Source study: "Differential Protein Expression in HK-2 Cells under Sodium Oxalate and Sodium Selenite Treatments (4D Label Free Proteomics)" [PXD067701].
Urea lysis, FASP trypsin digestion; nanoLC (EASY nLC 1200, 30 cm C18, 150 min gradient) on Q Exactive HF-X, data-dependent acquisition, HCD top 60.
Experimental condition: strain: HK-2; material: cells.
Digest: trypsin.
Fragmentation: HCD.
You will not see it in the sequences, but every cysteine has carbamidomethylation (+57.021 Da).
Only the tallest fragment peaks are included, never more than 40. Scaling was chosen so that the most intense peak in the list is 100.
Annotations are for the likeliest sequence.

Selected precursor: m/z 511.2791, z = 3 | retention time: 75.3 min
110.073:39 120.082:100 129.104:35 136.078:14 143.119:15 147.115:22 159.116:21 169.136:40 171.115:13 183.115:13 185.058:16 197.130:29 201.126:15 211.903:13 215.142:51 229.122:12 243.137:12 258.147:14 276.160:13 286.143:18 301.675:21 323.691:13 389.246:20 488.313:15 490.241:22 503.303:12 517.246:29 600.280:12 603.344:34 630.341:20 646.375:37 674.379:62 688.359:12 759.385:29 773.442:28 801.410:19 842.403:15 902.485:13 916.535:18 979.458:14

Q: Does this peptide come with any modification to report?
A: Nope.

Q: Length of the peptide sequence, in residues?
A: Peptide length = 13 residues.

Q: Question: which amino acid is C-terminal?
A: K, that is, lysine.

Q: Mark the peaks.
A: y6 at 674.379 | y1-H2O at 129.104 | y5 at 603.344 | b6 at 759.385 | b4 at 517.246 | y7 at 773.442 | y1 at 147.115 | b5 at 630.341 | y3 at 389.246 | int. VAD at 286.143 | y4 at 488.313 | y2-H2O at 258.147 | y8 at 902.485 | y2 at 276.160

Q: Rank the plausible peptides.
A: {"CKDLLEVADVLEK": "99%"}

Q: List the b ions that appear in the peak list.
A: b4, b5 and b6.

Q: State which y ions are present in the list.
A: y1, y2, y3, y4, y5, y6, y7 and y8.

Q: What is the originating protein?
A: GrpE protein homolog 1, mitochondrial (GRPEL1, Q9HAV7), residues 108 to 120.